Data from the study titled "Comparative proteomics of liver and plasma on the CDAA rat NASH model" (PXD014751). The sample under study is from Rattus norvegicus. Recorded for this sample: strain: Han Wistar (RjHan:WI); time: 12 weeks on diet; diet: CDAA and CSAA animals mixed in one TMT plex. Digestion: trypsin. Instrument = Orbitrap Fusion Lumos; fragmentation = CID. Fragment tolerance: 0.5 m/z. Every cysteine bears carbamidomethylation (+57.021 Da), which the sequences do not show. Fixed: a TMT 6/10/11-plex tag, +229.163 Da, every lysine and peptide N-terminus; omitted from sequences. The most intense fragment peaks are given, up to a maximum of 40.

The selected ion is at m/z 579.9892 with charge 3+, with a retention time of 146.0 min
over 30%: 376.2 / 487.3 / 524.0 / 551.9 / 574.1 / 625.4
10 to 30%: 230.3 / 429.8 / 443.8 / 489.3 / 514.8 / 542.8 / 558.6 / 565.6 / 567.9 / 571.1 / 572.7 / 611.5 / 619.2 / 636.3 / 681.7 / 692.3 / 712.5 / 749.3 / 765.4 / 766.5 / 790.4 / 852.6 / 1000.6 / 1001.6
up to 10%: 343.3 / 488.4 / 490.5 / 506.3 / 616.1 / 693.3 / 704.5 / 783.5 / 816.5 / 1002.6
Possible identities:
1. LFSDGHSEFLK, probability 99%
Precursor mass error: -2.6 ppm | Intensity explained: 66% | Bond coverage: 8 of 10 | Order not fixed by the main ion series: F2-D4
Interpreted peaks:
  343.3 b1
  376.2 y1
  443.8 b6²⁺
  487.3 b7²⁺
  489.3 y2
  490.5 y2 M+1
  514.8 y7-H2O²⁺
  524.0 y7²⁺
  542.8 b8-H2O²⁺
  551.9 b8²⁺
  574.1 precursor-H2O³⁺
  625.4 b9²⁺
  636.3 y3
  681.7 b10²⁺
  692.3 b4
  693.3 b4 M+1
  749.3 b5
  765.4 y4
  852.6 y5